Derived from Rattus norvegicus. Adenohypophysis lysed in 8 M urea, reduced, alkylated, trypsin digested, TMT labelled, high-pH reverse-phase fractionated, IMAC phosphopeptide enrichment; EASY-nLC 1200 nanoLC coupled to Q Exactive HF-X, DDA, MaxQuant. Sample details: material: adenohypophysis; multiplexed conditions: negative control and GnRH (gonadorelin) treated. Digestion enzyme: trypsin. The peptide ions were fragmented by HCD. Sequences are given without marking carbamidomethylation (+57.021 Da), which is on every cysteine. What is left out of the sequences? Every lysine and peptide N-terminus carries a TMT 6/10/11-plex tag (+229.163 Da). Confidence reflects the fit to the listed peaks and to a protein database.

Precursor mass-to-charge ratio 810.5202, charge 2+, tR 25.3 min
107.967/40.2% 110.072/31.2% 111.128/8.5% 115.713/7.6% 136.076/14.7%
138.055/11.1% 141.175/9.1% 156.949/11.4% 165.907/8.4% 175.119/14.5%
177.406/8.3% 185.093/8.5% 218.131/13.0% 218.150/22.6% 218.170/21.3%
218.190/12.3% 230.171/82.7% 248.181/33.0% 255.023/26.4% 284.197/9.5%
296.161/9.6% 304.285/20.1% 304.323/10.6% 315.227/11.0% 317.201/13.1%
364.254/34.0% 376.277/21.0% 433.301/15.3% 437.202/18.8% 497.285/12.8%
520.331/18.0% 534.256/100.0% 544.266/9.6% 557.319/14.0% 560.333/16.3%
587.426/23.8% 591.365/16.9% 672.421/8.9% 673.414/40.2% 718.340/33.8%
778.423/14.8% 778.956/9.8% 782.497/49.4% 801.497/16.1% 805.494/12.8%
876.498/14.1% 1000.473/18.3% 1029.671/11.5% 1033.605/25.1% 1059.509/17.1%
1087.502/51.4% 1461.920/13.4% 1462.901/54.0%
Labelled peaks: y1 (376.277), y2 (433.301), y3 (520.331), y4 (591.365), y6 (805.494), y8 (1033.605), b1 (587.426), b5 (1029.671), intact tag (230.171)
Proposed sequence: KVETIASGK
Reliability: 90%
Competing matches: -
PTMs: only the fixed ones
Calculated mass: 1619.0226 Da
Error: +2.0 ppm
Cleavages seen: 6 of 8
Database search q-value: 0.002
Protein: G protein-regulated inducer of neurite outgrowth 1 (Gprin1, A0A8I6AJM0)
Location: 187-195
Stretches of unproven order: V2-E3, T4-I5